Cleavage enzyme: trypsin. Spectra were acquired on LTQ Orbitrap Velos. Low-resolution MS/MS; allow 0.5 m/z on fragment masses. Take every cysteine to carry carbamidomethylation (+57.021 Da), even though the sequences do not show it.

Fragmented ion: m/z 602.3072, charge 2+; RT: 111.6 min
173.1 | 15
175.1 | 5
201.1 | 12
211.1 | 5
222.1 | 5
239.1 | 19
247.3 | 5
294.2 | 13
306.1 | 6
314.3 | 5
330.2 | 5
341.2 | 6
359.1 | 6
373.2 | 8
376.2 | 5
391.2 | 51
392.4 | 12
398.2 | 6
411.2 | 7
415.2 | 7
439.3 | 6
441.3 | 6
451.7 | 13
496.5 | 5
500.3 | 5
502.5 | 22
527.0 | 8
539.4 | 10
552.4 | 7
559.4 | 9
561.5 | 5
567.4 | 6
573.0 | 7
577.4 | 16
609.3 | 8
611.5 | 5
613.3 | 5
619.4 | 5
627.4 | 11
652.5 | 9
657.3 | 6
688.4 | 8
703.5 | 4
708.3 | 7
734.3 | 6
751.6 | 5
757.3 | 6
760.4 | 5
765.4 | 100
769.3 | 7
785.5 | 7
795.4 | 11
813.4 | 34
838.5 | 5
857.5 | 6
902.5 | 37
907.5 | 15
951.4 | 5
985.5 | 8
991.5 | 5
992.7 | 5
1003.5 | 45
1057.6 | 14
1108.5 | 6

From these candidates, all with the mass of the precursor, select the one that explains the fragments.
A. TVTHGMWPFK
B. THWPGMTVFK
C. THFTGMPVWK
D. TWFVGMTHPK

Answer: A
How many b and y ions does each candidate match? 16 for A, 4 for B, 3 for C and 3 for D.

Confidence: very high, 99%
Peak annotations: a2 (173.1), b2 (201.1), y2 (294.2), y3-H2O (373.2), y3 (391.2), y3 iso1 (392.4), a4 (411.2), b4 (439.3), y7^2+ (451.7), y8^2+ (502.5), y4-H2O (559.4), y4 (577.4), b6-H2O (609.3), b6 (627.4), y5 (708.3), y6 (765.4), b7-H2O (795.4), b7 (813.4), y7 (902.5), y8-H2O (985.5), y8 (1003.5), b9 (1057.6)